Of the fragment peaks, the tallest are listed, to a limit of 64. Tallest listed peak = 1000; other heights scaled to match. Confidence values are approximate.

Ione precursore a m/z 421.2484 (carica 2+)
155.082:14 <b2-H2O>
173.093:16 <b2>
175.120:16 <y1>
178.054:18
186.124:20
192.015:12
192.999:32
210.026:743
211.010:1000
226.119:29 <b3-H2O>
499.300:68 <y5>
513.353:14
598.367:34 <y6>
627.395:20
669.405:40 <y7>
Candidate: ATAVGGPLR
Match probability: 90%
Molecular formula: C36H64N12O11; Backbone bonds with an ion: 4 of 8; Organism: Chlamydomonas reinhardtii; Observed mass: 840.482 Da; Order taken from the database: A1-T2, G5-L8

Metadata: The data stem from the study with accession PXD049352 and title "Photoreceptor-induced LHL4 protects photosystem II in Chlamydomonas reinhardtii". This one is from Chlamydomonas reinhardtii. The digestion used trypsin. Measured on Orbitrap Exploris 480.